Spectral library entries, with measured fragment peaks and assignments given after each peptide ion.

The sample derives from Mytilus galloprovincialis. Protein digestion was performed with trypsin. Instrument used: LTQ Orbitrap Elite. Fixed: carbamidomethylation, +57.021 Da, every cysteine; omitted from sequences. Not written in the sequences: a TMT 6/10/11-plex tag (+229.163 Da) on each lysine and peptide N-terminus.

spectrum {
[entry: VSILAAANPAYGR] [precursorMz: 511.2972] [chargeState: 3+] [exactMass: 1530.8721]
#m/e,Relative intensity,annotation
110.071,4.6,
113.107,6.1,
115.086,8.2,
120.080,35.7,
136.076,12.4,imm(Y)
141.102,27.0,int(PA-CO)
158.092,6.7,y1-NH3
159.112,5.6,
169.097,22.7,int(PA)
175.118,13.0,y1
187.144,5.7,
204.134,31.8,
207.112,6.6,
215.114,9.6,y2-NH3
230.170,28.0,intact tag
232.140,12.9,y2
248.180,7.1,
253.240,9.7,
253.254,31.7,
255.248,14.1,
255.260,13.8,
257.255,12.7,
259.261,10.3,
259.274,6.2,
261.268,15.7,
283.140,6.2,int(ANP)
301.207,13.1,
301.243,7.5,a1
317.218,8.5,
322.144,5.5,
329.239,19.1,b1
378.176,8.0,y3-NH3
386.296,5.4,
395.203,19.2,y3
398.260,11.7,b2-H2O
414.290,18.0,
416.270,52.8,b2
466.241,31.7,y4
485.328,49.4,
499.341,7.2,
501.359,32.2,a3
529.353,99.9,b3
546.266,11.8,y5-NH3
556.365,75.1,
563.293,77.2,y5
642.438,100.0,b4
676.442,16.9,
677.337,14.8,y6
685.479,5.1,a5
688.303,6.6,
703.432,15.3,
704.437,28.3,
712.474,4.7,
713.475,83.0,b5
748.374,13.9,y7
784.512,26.4,b6
819.408,7.6,y8
855.549,6.0,b7
958.350,4.7,
1169.730,6.0,
1260.104,5.0,
1333.347,5.3,
1474.858,5.2,
1484.793,5.3,
}
Est. probability: 99%

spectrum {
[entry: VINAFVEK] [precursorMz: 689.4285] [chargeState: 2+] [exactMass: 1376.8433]
#m/e,Relative intensity,annotation
110.071,5.5,
120.081,8.2,imm(F)
155.126,2.0,
173.149,6.7,
175.119,3.3,
175.156,2.7,
183.149,1.7,
186.153,6.5,
188.159,6.8,
219.149,2.0,
228.134,5.5,
229.166,3.3,
230.170,100.0,intact tag
248.181,13.4,
253.242,73.7,
253.254,72.2,
255.248,87.7,
255.261,60.4,
257.255,41.9,
259.262,33.8,
259.274,44.8,
299.170,7.6,int(INA)
300.240,1.7,
301.243,31.0,a1
315.258,1.7,
328.254,3.1,
329.239,39.0,b1
330.270,1.6,
332.191,2.3,
333.155,3.5,int(NAF)
351.311,3.9,
371.166,2.3,
376.275,17.9,y1
398.239,2.2,
401.217,1.6,
414.327,2.4,a2
442.322,13.9,b2
487.306,2.3,y2-H2O
505.318,17.1,y2
528.366,1.6,a3
556.365,26.1,b3
599.408,6.7,a4
604.386,13.3,y3
627.403,17.5,b4
678.084,1.6,
693.373,1.8,
746.478,5.1,a5
751.455,10.0,y4
774.470,15.8,b5
822.493,4.9,y5
873.537,4.9,b6
878.076,1.8,
906.115,2.0,
936.533,8.4,y6
947.495,1.7,
1020.579,2.3,
1049.605,6.2,
1195.484,1.6,
1220.721,5.9,
1221.704,4.3,
1222.730,11.3,
1224.714,2.8,
1256.753,1.8,
1340.568,1.6,
}
Est. probability: 99%

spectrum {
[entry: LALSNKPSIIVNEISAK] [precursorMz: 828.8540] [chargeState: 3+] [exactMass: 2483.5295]
#m/e,Relative intensity,annotation
120.082,6.6,
173.151,3.0,
186.154,3.0,
188.161,6.9,
230.172,92.2,intact tag
233.130,4.1,
248.182,4.0,
253.243,31.8,
253.256,36.9,
255.250,51.7,
257.257,87.2,
257.269,45.6,
259.264,50.5,
259.276,100.0,
261.126,3.3,
272.174,3.6,
298.178,4.1,int(PSI)
313.246,3.5,
315.261,13.6,a1
343.257,17.7,b1
351.314,4.2,
367.232,2.8,
376.278,15.0,y1
386.299,3.4,a2
414.294,17.3,b2
433.300,5.5,
447.316,10.1,y2
496.275,6.3,
527.379,10.3,b3
534.348,22.2,y3
609.360,3.6,
614.411,5.3,b4
647.433,10.8,y4
661.416,5.6,
686.501,2.9,
723.403,9.1,
728.454,6.5,b5
745.482,8.6,
776.476,5.1,y5
890.519,12.3,y6
900.592,4.0,
928.589,7.9,
985.649,7.0,
989.590,10.8,y7
1034.619,4.0,
1057.719,15.0,a6
1085.718,21.1,b6
1102.675,5.8,y8
1164.218,4.3,
1195.788,3.4,
1241.806,10.9,
1252.806,7.9,
1269.786,33.0,
1338.843,3.1,
1339.846,6.9,
1354.871,29.9,
1382.886,23.8,b9
1399.844,7.6,y11
1467.983,5.3,a10
1495.972,15.8,b10
1595.040,9.0,b11
1709.082,7.4,b12
1838.125,8.1,b13
2484.554,7.3,parent
}
Est. probability: 99%

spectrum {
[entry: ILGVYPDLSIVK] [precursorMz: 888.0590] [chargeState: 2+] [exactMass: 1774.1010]
#m/e,Relative intensity,annotation
134.629,3.0,
136.076,8.9,imm(Y)
137.353,2.8,
141.925,3.0,
173.150,5.5,
186.153,4.7,
188.160,7.2,
205.308,2.8,
213.087,10.2,
220.817,3.1,
223.821,2.7,
230.170,100.0,intact tag
253.241,41.8,
253.254,65.2,
255.248,82.0,
255.261,54.6,
257.255,38.3,
259.262,30.3,
259.274,34.6,
261.268,35.5,
270.182,4.4,int(LGV)
283.343,3.3,
315.259,31.6,a1
324.572,2.9,
326.170,9.7,int(PDL)
343.253,36.9,b1
345.961,4.1,
351.311,5.4,
376.276,26.1,y1
385.209,3.2,
395.193,8.8,
396.275,3.2,
413.201,9.1,int(PDLS)
428.343,3.5,a2
456.337,19.7,b2
475.344,16.2,y2
487.288,3.7,
499.813,3.6,
511.775,3.3,
513.359,55.7,b3
528.735,3.6,
540.557,4.4,
584.433,17.0,a4
586.585,3.9,
599.228,3.4,
612.428,31.5,b4
648.108,3.5,
675.457,8.0,y4
731.510,4.3,
733.446,4.8,
741.137,3.9,
766.051,4.4,
775.492,23.7,b5
788.539,13.1,y5
807.010,5.2,
816.112,4.2,
870.702,4.1,
902.927,5.7,
987.567,8.3,b7
1000.618,26.2,y7
1176.228,4.8,
1202.125,4.8,
1356.096,5.2,
1444.132,6.0,
}
Est. probability: 99%

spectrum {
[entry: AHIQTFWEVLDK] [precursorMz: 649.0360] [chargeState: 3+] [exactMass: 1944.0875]
#m/e,Relative intensity,annotation
101.070,7.6,imm(Q)
110.071,12.4,imm(H)
120.081,19.4,imm(F)
159.092,42.1,imm(W)
170.060,6.1,
175.087,5.7,
175.119,8.2,
181.097,5.4,
188.160,5.0,
201.123,6.1,
212.103,6.7,
221.128,6.0,
230.170,56.1,intact tag
248.181,9.6,
253.241,46.8,
253.254,63.7,
255.248,45.1,
255.261,60.7,
257.255,34.4,
259.261,38.3,
259.274,17.5,
261.268,28.7,
301.206,22.4,b1
316.128,6.3,int(WE)
340.208,12.4,b4^2
376.275,38.4,y1
381.727,13.1,b5-H2O^2
390.731,4.8,b5^2
410.271,10.4,a2
437.262,5.7,
438.266,100.0,b2
456.339,6.7,
461.057,5.6,
491.302,35.5,y2
523.354,10.6,a3
531.277,5.9,
551.350,44.3,b3
604.385,40.8,y3
629.419,4.8,
679.408,21.0,b4
700.426,6.3,
703.454,19.3,y4
731.151,4.8,
762.445,8.0,b5-H2O
809.363,4.8,
814.490,7.1,y5-H2O
832.496,8.3,y5
837.989,4.8,
851.578,5.0,
877.824,4.9,
899.528,5.1,
922.205,4.9,
1050.995,5.8,
1076.630,5.0,
1121.949,5.1,
1237.004,6.1,
1258.270,5.3,
1275.125,5.3,
1321.491,5.7,
1558.984,5.6,
1634.593,6.9,
1708.311,6.6,
1823.237,5.9,
1924.812,5.9,
}
Est. probability: 99%